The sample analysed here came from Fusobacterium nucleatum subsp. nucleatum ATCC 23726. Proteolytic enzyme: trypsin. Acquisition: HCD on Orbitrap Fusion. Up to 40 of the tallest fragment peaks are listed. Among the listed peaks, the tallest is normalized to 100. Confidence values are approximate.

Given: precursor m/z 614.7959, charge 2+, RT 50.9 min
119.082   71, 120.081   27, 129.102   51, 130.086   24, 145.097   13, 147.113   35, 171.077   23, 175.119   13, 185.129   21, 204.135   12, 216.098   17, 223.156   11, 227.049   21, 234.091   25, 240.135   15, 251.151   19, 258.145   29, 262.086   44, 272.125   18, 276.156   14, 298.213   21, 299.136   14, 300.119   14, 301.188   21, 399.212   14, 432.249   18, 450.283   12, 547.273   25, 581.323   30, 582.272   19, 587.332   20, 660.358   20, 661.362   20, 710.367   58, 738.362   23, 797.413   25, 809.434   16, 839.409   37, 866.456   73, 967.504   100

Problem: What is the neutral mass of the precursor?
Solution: A neutral mass of 1227.577 Da follows from (m/z − 1.00728) × 2.

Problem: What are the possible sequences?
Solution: TC(+57.02)TGVEMFRK
Probability: 99%
Alternatives: none

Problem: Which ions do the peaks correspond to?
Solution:
| m/z | ion |
|---|---|
| 120.081 | immonium F |
| 129.102 | y1-H2O |
| 130.086 | y1-NH3 |
| 147.113 | y1 |
| 234.091 | a2 |
| 240.135 | int TGV-H2O |
| 258.145 | int TGV |
| 262.086 | b2 |
| 450.283 | y3 |
| 581.323 | y4 |
| 710.367 | y5 |
| 809.434 | y6 |
| 866.456 | y7 |
| 967.504 | y8 |

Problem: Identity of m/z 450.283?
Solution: The identity of the m/z 450.283 peak is y3: the last 3 residues (FRK), charge 1+.

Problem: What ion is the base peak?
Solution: The peak at m/z 967.504 is assigned to y8, which represents the last 8 residues (TGVEMFRK), charge 1+.

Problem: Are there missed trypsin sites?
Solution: The sequence shows 1: after R9.

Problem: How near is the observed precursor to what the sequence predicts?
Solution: The calculated m/z comes out at 614.7943, for an error of +2.6 ppm.